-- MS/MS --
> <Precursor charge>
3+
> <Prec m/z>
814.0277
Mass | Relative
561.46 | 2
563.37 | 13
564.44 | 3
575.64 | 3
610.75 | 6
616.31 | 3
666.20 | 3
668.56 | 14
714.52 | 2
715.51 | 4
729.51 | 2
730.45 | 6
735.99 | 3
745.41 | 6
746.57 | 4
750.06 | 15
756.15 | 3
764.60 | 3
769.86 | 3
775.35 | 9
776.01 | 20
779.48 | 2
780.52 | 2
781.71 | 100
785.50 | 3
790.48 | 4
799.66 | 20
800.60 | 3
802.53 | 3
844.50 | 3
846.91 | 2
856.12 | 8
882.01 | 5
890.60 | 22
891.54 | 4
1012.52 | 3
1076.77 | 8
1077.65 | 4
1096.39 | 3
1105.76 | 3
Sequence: NADNASRAPDHADYVIS(ph)PSFGR
Estimated confidence: 85%
Runners-up: n/a
Mods: phosphorylation on S17; Monoisotopic mass: 2439.0605 Da; Matched intensity: 66%; Protein match: Probable alkaline/neutral invertase B (INVB, Q9SW48); Location: 67-88; Protein's organism: Arabidopsis thaliana; Measured neutral mass: 2439.061 Da; Stretches of unproven order: N1-R7, A8-D10, H11-D13, P18-R22
Peak identities: precursor-H3PO4^3 781.71, b17-H3PO4^2 890.60, b15^2 799.66, b14^2 750.06, b13^2 668.56, y5 563.37, b16^2 856.12, y7-H3PO4 745.41, y6 730.45, y5 isotope 564.44, b10 1012.52, y12-H3PO4^2 666.20, y8-H3PO4 844.50, b7 729.51

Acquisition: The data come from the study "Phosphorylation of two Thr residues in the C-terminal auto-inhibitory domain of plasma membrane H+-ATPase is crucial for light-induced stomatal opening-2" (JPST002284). Source organism: Arabidopsis thaliana. Sample conditions: material: guard cell protoplasts; extract: phosphopeptide enrichment (HAMMOC titania). The proteins were cleaved with trypsin. MS used: LTQ Orbitrap. Fragments were measured at unit resolution, so match them within 0.5 m/z.